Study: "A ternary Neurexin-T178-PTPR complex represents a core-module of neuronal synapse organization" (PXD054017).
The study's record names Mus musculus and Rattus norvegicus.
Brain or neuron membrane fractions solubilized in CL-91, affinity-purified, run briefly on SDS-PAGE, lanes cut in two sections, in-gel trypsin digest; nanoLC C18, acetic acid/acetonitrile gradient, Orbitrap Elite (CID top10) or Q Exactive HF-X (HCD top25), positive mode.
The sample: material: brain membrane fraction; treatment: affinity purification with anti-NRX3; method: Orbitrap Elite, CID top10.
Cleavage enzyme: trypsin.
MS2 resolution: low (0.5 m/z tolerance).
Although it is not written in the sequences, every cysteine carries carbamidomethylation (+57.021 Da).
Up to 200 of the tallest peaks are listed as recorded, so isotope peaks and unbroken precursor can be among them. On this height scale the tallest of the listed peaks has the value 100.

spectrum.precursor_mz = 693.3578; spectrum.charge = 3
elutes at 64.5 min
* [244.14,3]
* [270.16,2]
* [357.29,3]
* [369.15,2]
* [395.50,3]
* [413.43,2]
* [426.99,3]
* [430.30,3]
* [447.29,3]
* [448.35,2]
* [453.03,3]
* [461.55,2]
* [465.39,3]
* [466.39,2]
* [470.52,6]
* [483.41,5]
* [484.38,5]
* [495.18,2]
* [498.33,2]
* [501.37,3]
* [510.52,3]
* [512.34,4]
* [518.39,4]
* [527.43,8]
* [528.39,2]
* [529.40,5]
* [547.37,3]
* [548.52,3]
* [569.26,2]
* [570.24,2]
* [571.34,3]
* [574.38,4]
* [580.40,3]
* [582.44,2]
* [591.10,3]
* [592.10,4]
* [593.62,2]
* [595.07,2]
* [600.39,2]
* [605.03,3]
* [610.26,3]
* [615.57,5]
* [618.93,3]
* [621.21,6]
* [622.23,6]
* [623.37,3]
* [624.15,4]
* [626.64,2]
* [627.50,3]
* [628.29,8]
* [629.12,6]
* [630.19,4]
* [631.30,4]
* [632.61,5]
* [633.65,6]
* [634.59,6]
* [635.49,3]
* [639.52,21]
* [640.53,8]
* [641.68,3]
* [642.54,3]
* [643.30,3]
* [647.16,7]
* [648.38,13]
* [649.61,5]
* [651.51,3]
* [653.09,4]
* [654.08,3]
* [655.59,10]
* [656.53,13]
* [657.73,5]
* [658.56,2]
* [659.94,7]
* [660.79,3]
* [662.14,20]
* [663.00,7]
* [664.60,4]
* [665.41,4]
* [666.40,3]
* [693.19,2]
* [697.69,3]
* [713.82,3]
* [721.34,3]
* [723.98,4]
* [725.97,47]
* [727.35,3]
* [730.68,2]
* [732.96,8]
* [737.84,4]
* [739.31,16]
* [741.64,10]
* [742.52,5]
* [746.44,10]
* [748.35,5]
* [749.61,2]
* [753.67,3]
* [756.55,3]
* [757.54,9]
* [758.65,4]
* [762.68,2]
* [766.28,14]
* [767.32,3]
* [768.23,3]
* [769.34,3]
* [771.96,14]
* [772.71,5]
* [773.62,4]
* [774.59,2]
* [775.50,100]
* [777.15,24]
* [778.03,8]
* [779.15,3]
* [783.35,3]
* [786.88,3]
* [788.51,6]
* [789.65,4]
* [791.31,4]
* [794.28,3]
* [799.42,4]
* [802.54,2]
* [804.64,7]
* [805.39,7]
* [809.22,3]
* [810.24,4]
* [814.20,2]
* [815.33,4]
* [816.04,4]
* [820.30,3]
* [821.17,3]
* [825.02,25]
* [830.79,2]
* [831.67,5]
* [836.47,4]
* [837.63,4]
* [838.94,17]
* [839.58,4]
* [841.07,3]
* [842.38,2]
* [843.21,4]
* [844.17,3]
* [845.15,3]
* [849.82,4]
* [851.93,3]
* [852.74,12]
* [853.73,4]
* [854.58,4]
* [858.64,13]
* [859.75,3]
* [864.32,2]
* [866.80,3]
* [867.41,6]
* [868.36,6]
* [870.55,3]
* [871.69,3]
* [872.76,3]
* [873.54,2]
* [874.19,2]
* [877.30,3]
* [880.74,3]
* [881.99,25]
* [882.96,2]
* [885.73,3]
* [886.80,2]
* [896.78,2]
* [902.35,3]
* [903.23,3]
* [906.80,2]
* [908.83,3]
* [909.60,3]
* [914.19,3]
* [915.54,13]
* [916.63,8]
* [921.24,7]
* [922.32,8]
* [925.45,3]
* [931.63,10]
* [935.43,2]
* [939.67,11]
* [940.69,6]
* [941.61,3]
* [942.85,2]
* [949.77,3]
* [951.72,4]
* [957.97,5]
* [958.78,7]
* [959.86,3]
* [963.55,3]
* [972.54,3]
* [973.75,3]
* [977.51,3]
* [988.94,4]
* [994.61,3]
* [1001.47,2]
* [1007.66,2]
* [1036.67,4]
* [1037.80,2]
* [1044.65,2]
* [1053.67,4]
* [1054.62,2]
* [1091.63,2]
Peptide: TS[Formyl]VNVVGDSFGAGIVYHLSK
Confidence in the match: possible
Could also be: T[Formyl]SVNVVGDSFGAGIVYHLSK (unlikely); [Formyl]-TSVNVVGDSFGAGIVYHLSK (unlikely)
Positional isomers that this scan does not fully resolve.
Neutral mass: 2077.052 Da
Labelled peaks (best match):
b6: 628.29
y14²⁺: 725.97
y6: 746.44
y15²⁺: 775.50
y16²⁺: 825.02
y17²⁺: 881.99
y18²⁺: 931.63